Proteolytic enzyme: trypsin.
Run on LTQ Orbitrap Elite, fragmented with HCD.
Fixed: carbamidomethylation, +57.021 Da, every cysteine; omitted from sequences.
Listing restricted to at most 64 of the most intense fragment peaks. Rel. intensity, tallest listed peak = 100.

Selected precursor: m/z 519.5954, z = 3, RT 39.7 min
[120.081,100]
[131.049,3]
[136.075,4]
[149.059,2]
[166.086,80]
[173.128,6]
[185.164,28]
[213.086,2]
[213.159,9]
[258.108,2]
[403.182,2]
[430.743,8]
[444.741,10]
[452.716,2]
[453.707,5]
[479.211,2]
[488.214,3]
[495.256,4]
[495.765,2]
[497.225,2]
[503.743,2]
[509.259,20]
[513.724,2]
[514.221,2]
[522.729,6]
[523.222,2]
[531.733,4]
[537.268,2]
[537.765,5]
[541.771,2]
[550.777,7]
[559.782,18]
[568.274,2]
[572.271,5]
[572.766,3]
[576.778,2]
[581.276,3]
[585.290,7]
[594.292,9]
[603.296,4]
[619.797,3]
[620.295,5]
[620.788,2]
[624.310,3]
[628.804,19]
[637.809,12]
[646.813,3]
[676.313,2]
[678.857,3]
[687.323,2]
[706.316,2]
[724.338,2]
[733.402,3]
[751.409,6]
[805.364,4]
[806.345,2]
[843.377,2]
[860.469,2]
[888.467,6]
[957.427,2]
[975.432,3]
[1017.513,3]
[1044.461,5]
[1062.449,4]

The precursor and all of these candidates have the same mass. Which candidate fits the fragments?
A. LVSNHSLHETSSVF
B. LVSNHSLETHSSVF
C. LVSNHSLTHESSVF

Answer: A, LVSNHSLHETSSVF. Matches (b and y ions) = 12 for A, 8 for B and 9 for C.

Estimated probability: 99%
Ion assignments: y1 at 166.086 | y9^2+ at 503.743 | y10^2+ at 572.271 | b2 at 213.159 | b7 at 751.409 | b8 at 888.467 | b8^2+ at 444.741 | b9 at 1017.513 | b9^2+ at 509.259 | b10^2+ at 559.782 | b11^2+ at 603.296 | b12^2+ at 646.813 | y11-H2O^2+ at 620.295 | y11-NH3^2+ at 620.788 | b7-H2O at 733.402 | b10-H2O^2+ at 550.777 | b11-H2O^2+ at 594.292 | b12-H2O^2+ at 637.809 | a2 at 185.164 | a8 at 860.469 | imm. F at 120.081